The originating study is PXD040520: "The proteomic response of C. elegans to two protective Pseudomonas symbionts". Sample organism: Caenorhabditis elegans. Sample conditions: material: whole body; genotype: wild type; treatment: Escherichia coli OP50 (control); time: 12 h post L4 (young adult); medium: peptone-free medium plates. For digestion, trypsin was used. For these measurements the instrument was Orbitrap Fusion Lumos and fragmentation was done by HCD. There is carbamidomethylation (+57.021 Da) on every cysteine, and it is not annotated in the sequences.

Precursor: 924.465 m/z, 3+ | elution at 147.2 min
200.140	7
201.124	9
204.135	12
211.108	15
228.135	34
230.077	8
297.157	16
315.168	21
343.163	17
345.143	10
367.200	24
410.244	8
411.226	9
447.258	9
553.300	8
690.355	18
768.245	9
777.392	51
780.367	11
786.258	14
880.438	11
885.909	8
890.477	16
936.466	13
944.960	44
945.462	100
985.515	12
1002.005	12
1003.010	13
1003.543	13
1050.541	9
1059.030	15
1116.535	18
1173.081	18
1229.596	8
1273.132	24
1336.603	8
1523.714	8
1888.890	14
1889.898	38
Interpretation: VQSLLNNIPFSSQ(deam)EIDRFESVYGK (confidence 60%); alternatively VQSLLNN(deam)IPFSSQEIDRFESVYGK (confidence 20%)
Fragment assignments for the leading candidate: y2 at 204.135; y3 at 367.200; y5 at 553.300; y8 at 985.515; y16 at 1889.898; y16²⁺ at 945.462; y17²⁺ at 1002.005; y18²⁺ at 1059.030; b2 at 228.135; b3 at 315.168; b2-NH3 at 211.108; b3-H2O at 297.157; b4-H2O at 410.244; b4-NH3 at 411.226; a2 at 200.140; internal SL at 201.124